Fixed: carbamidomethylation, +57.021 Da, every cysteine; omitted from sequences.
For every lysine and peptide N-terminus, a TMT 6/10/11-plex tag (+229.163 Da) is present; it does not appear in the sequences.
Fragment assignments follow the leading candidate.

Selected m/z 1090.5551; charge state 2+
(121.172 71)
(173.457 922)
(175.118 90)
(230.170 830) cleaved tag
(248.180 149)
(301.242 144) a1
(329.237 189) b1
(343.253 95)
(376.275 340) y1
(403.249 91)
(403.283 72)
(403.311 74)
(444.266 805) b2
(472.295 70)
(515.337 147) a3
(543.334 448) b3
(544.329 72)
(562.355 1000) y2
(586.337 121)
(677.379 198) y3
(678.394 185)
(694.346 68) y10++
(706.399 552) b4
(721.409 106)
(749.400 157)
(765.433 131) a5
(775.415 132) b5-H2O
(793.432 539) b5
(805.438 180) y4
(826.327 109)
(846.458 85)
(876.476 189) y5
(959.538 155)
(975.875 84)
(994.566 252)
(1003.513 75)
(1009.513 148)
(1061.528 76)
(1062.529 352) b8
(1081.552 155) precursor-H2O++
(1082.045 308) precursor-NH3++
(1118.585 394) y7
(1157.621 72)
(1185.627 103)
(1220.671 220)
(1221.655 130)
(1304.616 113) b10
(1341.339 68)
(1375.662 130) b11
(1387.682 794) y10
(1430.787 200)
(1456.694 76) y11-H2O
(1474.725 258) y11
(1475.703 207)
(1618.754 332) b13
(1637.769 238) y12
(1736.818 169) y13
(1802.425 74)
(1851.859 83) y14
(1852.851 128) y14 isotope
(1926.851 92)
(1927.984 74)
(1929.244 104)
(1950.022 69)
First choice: VDVYSPGDNQAQDWK
Reliability: almost certain, 99%
Chemical formula: C91[13C]8H148N22[15N]2O31 | Precursor mass error: +0.2 ppm | Share of listed intensity explained: 67% | Backbone bonds with an ion: 11 of 14 | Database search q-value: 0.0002 | From protein: A-kinase anchor protein 3 (AKAP3, O75969) | Organism: Homo sapiens | Order not fixed by the main ion series: P6-D8, N9-Q10

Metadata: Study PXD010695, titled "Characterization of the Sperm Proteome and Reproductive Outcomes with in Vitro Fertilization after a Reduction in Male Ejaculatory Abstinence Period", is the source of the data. This sample is of Homo sapiens origin. Conditions of this sample: material: sperm from semen; clinical group: normal. The digest was prepared with trypsin. Data were collected with HCD fragmentation on Orbitrap Fusion.